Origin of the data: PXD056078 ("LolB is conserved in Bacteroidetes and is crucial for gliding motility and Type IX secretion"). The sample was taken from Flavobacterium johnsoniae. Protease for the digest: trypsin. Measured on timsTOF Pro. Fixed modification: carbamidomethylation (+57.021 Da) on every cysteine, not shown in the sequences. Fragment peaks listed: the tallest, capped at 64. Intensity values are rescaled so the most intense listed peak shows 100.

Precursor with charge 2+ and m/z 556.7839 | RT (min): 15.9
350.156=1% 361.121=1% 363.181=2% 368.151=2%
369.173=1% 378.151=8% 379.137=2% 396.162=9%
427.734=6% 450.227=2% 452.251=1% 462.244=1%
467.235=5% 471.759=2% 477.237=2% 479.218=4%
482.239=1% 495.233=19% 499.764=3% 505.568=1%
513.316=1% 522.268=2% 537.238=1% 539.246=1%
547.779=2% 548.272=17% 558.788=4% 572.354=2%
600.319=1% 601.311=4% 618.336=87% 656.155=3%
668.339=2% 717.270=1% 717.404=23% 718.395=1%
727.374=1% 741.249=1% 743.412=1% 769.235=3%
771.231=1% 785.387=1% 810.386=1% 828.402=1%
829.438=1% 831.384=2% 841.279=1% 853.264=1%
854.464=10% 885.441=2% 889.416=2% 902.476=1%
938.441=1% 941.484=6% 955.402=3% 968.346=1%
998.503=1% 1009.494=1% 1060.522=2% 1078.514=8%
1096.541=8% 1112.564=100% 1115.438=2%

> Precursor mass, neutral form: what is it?
1111.553 Da, obtained as 2 × (m/z − 1.00728).

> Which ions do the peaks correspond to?
prec = 1112.56, y5 = 618.34, y6 = 717.40, b5 = 495.23, prec-NH3 2+ = 548.27, y7 = 854.46, b4 = 396.16, b4-H2O = 378.15, y7 2+ = 427.73, y8 = 941.48, a5 = 467.24, y5-NH3 = 601.31, y9 2+ = 499.76, prec-H2O 2+ = 547.78, b4-NH3 = 379.14, b8 = 810.39, y9 = 998.50, b9 = 938.44, y8-H2O 2+ = 462.24

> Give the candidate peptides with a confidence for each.
1. NGSHVPAFQR (prob. 99%)